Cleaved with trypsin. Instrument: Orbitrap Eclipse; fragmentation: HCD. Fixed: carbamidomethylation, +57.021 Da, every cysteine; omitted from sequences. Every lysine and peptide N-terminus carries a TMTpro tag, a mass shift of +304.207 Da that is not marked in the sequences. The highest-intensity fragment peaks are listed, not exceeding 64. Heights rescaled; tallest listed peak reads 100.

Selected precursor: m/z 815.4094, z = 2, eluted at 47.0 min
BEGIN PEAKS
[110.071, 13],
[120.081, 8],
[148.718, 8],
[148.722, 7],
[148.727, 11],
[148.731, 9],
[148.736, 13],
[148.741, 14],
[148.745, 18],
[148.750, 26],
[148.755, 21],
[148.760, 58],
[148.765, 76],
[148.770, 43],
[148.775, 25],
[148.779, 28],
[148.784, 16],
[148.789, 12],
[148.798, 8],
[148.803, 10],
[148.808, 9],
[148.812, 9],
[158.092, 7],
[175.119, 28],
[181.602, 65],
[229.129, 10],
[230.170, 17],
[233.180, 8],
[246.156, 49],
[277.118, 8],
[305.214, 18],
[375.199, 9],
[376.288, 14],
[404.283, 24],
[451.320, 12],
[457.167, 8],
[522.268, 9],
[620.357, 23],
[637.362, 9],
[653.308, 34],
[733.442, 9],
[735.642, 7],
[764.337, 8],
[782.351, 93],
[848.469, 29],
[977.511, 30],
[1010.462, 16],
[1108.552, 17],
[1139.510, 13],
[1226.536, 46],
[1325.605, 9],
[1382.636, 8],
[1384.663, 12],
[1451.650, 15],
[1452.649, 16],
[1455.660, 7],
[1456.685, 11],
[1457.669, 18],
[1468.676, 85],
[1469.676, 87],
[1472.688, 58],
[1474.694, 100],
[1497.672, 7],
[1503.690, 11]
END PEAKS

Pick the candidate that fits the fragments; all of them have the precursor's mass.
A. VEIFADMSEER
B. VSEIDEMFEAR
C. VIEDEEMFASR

Candidate B. The counts of b and y ions that match are 3 for A, 16 for B and 3 for C.

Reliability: 99%
Peak labels: y6+ = 782.35 | y2+ = 246.16 | y10+ = 1226.54 | y5+ = 653.31 | b6+ = 977.51 | b5+ = 848.47 | y1+ = 175.12 | b1+ = 404.28 | b3+ = 620.36 | tag ion = 305.21 | b7+ = 1108.55 | y8+ = 1010.46 | a1+ = 376.29 | y9+ = 1139.51 | b9+ = 1384.66 | y2-NH3+ = 229.13 | y4+ = 522.27 | b4+ = 733.44 | y3+ = 375.20 | y6-H2O+ = 764.34 | immonium F = 120.08 | y1-NH3+ = 158.09